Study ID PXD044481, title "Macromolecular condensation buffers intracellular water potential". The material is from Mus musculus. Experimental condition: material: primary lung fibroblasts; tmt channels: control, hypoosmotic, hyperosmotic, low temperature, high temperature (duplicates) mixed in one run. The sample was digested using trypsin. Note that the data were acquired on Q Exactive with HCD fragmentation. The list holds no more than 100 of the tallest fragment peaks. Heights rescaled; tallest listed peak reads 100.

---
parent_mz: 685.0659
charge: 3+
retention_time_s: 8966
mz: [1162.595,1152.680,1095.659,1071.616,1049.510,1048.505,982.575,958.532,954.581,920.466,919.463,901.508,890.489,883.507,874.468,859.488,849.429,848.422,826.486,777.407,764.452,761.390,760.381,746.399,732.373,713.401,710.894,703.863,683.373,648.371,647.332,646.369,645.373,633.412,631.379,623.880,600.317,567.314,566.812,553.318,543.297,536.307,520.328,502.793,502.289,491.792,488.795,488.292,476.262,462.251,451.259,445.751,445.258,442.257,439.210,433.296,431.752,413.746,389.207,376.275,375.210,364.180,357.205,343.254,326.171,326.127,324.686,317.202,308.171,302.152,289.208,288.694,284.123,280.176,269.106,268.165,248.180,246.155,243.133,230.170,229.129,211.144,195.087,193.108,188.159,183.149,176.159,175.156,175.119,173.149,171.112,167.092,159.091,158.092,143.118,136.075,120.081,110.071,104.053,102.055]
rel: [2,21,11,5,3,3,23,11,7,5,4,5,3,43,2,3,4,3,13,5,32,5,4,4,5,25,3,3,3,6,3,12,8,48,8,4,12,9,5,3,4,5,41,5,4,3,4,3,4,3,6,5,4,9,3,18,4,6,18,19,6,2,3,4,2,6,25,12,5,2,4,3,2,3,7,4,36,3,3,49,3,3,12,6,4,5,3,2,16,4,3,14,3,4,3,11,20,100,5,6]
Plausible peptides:
  (+229.16)-SPEGLLGVLGHMLSGK(+229.16) [99%]
Modified residues: a TMT 6/10/11-plex tag on the N-terminus and a TMT 6/10/11-plex tag on K16; Chemical formula: C86[13C]8H159N21[15N]2O25S; Precursor mass error: -2.4 ppm; Backbone bonds with an ion: 14 of 15; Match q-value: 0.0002; Taxon: Mus musculus
Peak labels: 102.055 imm(E), 104.053 imm(M), 110.071 imm(H), 143.118 int(GL-28), 167.092 int(GH-28), 171.112 int(GL), 195.087 int(GH), 230.170 tag ion, 269.106 int(HM), 284.123 int(PEG), 289.208 a1, 308.171 int(LGH), 317.202 b1, 326.127 int(GHM), 376.275 y1, 433.296 y2, 439.210 int(LGHM), 442.257 y6-18^2+, 451.259 y6^2+, 520.328 y3, 536.307 y8^2+, 543.297 b3, 567.314 int(PEGLLG), 600.317 b4, 633.412 y4, 645.373 b11^2+, 710.894 b12^2+, 713.401 b5, 764.452 y5, 826.486 b6, 883.507 b7, 901.508 y6, 954.581 a8, 958.532 y7, 982.575 b8, 1071.616 y8, 1095.659 b9, 1152.680 b10